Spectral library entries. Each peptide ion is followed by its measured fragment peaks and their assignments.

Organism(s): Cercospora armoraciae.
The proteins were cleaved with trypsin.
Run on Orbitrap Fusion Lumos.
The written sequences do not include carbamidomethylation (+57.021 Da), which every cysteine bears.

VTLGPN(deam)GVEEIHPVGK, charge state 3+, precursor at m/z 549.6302
110.072 26 imm(H)
120.081 15
127.084 25
128.106 34
129.101 53 y1-H2O
130.088 11 y1-NH3
136.076 11
147.113 11 y1
155.089 13
169.133 19 int PV-CO
173.123 50
183.113 30 b2-H2O
186.124 11 y2-H2O
187.138 44
197.127 22 int PV
201.123 32 b2
204.134 49 y2
213.087 16 int PN(deam)
215.140 12 int TL
235.122 25
239.095 11
270.111 26
272.155 11
296.196 14 b3-H2O
303.202 14 y3
316.177 10
323.171 16
341.183 11
369.176 11 int PN(deam)GV
382.244 11 y4-H2O
400.255 100 y4
426.225 16
519.306 17
537.317 23 y5
638.829 21 y12^2+
780.340 13
877.404 20
908.484 34 y8
934.426 10
1179.603 27 y11
Certainty: 0.95

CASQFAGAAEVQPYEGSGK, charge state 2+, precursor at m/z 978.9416
120.081 9 imm(F)
129.103 7 y1-H2O
136.076 25 imm(Y)
138.055 7
155.082 5
163.061 6
167.242 5
175.120 11
198.089 30 int SQ-H2O
216.099 24 int SQ
222.345 5
233.132 5
261.124 6 int PY
284.069 7
291.167 6 y3
302.081 20
348.189 25 y4
412.129 30
430.139 69 b4-NH3
477.232 11 y5
576.554 7
577.207 100 b5-NH3
648.249 25 b6-NH3
705.273 39 b7-NH3
719.342 13 y7-H2O
737.347 96 y7
741.824 8
742.924 29
744.009 18
776.302 12 b8-NH3
847.392 7 y8-H2O
848.377 39 y8-NH3
865.411 7 y8
964.479 24 y9
970.942 8
1093.524 24 y10
1164.549 13 y11
1292.612 24 y13
1777.890 8
1800.102 8
Certainty: 0.99

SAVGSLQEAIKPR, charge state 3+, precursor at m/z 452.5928
120.081 66
129.102 35 int VG-CO
131.084 100 a2
136.076 56
157.098 12 int VG
159.077 49 b2
173.116 22
175.120 39 y1
187.145 10
191.118 13
207.113 12
213.123 11
215.140 14
219.114 25
233.151 24
234.153 29
240.135 39 b3-H2O
242.151 13 int LQ
244.132 12 int VGS
255.145 11 y2-NH3
272.172 55 y2
286.177 11
287.181 11
338.881 22
356.894 23
400.269 32 y3
412.245 29 y7-H2O^2+
412.741 27 y7-NH3^2+
477.789 10 y8^2+
513.353 35 y4
584.386 78 y5
607.359 11
671.358 26
689.382 11
695.422 10 y6-H2O
713.429 87 y6
742.846 32
817.484 34
824.466 39 y7-NH3
841.491 61 y7
Certainty: 0.99